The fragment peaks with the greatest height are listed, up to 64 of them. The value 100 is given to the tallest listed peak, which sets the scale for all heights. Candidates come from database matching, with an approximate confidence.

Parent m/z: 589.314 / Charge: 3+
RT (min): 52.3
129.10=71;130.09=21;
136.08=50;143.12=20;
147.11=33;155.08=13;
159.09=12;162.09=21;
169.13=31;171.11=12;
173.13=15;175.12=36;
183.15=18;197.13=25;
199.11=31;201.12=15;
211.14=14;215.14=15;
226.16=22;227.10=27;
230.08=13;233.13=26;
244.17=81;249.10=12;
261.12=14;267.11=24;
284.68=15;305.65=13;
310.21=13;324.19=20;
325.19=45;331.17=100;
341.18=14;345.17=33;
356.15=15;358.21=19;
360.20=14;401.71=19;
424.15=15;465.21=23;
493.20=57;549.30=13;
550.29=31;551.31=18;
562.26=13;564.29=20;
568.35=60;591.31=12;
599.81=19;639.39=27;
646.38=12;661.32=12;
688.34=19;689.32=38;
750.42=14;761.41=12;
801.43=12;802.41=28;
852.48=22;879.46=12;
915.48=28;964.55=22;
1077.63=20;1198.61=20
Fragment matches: 129.10 -> y1-H2O | 130.09 -> y1-NH3 | 147.11 -> y1 | 226.16 -> y2-H2O | 244.17 -> y2 | 284.68 -> y6++ | 325.19 -> int(IPGG) | 341.18 -> y4-NH3 | 358.21 -> y4 | 551.31 -> y6-NH3 | 564.29 -> b10++ | 568.35 -> y6 | 599.81 -> b11++ | 639.39 -> y7 | 1198.61 -> b11
Best match: AFFTSKALNM[+15.9949]AIPGGPK [90%]
PTMs: oxidation on M10; Calculated mass: 1764.9233 Da; Share of listed intensity explained: 31%; Cleavages seen: 5 of 16; Measured neutral mass: 1764.920 Da; Order not fixed by the main ion series: A1-M10, I12-P13

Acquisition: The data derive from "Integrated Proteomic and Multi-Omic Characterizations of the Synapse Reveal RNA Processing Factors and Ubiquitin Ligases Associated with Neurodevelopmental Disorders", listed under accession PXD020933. The study covers Homo sapiens and Mus musculus. The sample: strain: hiPSC-derived induced neurons; material: induced neurons; time: 3 weeks; extract: postsynaptic density fraction. Protein cleavage by trypsin. MS2 spectra: HCD, acquired on Q Exactive.